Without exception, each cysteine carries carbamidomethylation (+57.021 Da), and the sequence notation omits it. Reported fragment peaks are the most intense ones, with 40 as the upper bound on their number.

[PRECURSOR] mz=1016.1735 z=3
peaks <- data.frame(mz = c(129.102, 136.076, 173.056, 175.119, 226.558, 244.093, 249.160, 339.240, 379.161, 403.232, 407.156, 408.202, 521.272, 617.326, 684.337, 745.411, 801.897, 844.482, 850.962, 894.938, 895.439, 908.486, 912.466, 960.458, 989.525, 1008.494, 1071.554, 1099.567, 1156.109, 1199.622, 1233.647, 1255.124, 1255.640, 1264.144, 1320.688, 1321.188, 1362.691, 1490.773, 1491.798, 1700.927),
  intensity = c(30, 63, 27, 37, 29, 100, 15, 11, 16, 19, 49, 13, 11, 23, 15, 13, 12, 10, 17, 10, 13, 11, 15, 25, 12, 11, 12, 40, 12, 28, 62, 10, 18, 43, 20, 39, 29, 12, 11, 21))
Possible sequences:
1. DGAYIESLGYYNPLKEPYEVKVDIDR	confident, 99%
PTMs: none | Calculated mass: 3045.4971 Da | Intensity explained: 76% | Backbone bonds with an ion: 17 of 25 | Source protein: Small ribosomal subunit protein bS16 (rpsP, H9UBZ0) | Location: 29-54
Fragment assignments: 136.076: Y immonium, 173.056: b2, 175.119: y1, 244.093: b3, 339.240: internal PLK, 379.161: a4, 403.232: y3, 407.156: b4, 617.326: y5, 745.411: y6, 844.482: y7, 850.962: y14^2, 989.525: y16^2, 1099.567: y18^2, 1156.109: y19^2, 1199.622: y20^2, 1233.647: y10, 1255.124: y21-H2O^2, 1255.640: y21-NH3^2, 1264.144: y21^2, 1320.688: y22^2, 1321.188: y22^2 13C, 1362.691: y11, 1490.773: y12, 1700.927: y14

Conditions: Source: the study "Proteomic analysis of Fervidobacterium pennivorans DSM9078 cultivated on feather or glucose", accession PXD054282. The sample was taken from Fervidobacterium pennivorans DSM 9078. Sample conditions: strain: DSM 9078; genome: CP003260. Digestion protease: trypsin. Analysis was carried out on Orbitrap Exploris 480.